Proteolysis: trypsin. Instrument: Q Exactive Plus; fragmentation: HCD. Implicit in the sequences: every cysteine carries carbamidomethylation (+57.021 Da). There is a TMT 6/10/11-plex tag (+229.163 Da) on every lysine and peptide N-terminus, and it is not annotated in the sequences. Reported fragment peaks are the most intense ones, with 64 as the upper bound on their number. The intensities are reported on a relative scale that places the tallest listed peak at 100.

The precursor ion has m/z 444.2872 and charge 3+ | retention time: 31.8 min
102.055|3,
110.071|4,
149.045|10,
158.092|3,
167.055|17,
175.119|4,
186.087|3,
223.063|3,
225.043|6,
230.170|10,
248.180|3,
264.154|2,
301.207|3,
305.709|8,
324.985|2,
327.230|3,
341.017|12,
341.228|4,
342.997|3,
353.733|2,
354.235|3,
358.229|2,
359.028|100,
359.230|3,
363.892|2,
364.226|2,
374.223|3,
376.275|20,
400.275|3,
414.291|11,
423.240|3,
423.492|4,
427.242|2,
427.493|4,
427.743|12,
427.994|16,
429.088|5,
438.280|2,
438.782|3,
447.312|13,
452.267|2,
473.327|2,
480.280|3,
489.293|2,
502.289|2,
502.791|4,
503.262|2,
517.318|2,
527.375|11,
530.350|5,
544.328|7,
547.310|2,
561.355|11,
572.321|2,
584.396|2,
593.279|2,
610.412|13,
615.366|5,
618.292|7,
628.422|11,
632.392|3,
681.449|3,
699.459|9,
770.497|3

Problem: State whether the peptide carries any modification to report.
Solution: No modifications to list.

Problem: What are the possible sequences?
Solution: ALLTAANAK, firm, 99%

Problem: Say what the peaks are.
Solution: 376.28 is y(1), 447.31 is y(2), 561.36 is y(3), 632.39 is y(4), 301.21 is b(1), 414.29 is b(2), 527.38 is b(3), 628.42 is b(4), 699.46 is b(5), 770.50 is b(6), 544.33 is y(3)-NH3, 615.37 is y(4)-NH3, 610.41 is b(4)-H2O, 681.45 is b(5)-H2O, 438.28 is precursor-H2O^3+, 230.17 is cleaved tag

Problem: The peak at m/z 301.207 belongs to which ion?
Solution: At m/z 301.207 the ion is b(1), which denotes the first residue (A), charge 1+.

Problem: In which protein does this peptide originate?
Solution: SGNH hydrolase-type esterase domain-containing protein (E8L03_08390, A0ABX6NFY7), residues 103 to 111; the same sequence is also encoded elsewhere (other genes: 1).

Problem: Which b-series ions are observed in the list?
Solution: b1, b2, b3, b4, b5 and b6.

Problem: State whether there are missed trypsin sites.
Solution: None.